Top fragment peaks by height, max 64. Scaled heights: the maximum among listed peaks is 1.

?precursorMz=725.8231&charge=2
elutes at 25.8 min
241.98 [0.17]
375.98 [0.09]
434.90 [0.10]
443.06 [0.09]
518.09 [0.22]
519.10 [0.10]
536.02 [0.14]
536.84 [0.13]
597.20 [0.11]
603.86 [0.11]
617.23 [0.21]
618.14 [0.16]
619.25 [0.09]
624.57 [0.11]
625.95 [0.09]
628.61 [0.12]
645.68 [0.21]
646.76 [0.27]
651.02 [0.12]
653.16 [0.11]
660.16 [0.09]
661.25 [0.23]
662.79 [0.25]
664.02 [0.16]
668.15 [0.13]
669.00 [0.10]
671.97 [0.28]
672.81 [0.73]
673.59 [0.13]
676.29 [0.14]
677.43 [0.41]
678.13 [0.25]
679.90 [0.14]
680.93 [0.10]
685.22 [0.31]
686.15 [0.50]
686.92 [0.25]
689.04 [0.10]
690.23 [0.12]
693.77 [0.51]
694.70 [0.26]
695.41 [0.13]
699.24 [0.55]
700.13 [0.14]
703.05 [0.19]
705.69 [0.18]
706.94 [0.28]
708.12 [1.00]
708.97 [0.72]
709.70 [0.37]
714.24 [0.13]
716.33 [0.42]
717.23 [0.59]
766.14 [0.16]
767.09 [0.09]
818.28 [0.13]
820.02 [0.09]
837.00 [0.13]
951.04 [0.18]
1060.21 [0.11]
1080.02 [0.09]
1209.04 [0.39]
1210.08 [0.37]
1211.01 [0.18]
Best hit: IQEENADDEIM(ox)K
How sure: secure, 99%
Mods: oxidation on M11; Theoretical neutral mass: 1449.6293 Da; Error: +1.6 ppm; Cleavages seen: 2 of 11; Order not fixed by the main ion series: I1-Q2, E3-A6, D7-K12
Peak labels:
241.98 [0.17] = b2
375.98 [0.09] = ?
434.90 [0.10] = ?
443.06 [0.09] = ?
518.09 [0.22] = ?
519.10 [0.10] = ?
536.02 [0.14] = ?
536.84 [0.13] = ?
597.20 [0.11] = b5-NH3
603.86 [0.11] = ?
617.23 [0.21] = ?
618.14 [0.16] = ?
619.25 [0.09] = ?
624.57 [0.11] = ?
625.95 [0.09] = ?
628.61 [0.12] = ?
645.68 [0.21] = ?
646.76 [0.27] = ?
651.02 [0.12] = ?
653.16 [0.11] = ?
660.16 [0.09] = ?
661.25 [0.23] = ?
662.79 [0.25] = ?
664.02 [0.16] = ?
668.15 [0.13] = ?
669.00 [0.10] = ?
671.97 [0.28] = ?
672.81 [0.73] = ?
673.59 [0.13] = ?
676.29 [0.14] = ?
677.43 [0.41] = ?
678.13 [0.25] = ?
679.90 [0.14] = ?
680.93 [0.10] = ?
685.22 [0.31] = b6
686.15 [0.50] = ?
686.92 [0.25] = ?
689.04 [0.10] = ?
690.23 [0.12] = ?
693.77 [0.51] = ?
694.70 [0.26] = ?
695.41 [0.13] = ?
699.24 [0.55] = ?
700.13 [0.14] = ?
703.05 [0.19] = ?
705.69 [0.18] = ?
706.94 [0.28] = ?
708.12 [1.00] = ?
708.97 [0.72] = ?
709.70 [0.37] = ?
714.24 [0.13] = ?
716.33 [0.42] = ?
717.23 [0.59] = parent-H2O++
766.14 [0.16] = y6
767.09 [0.09] = y6 13C
818.28 [0.13] = ?
820.02 [0.09] = ?
837.00 [0.13] = ?
951.04 [0.18] = ?
1060.21 [0.11] = ?
1080.02 [0.09] = ?
1209.04 [0.39] = ?
1210.08 [0.37] = ?
1211.01 [0.18] = ?

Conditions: The digestion used trypsin. Fragmentation technique: CID. Fragment tolerance: 0.5 m/z.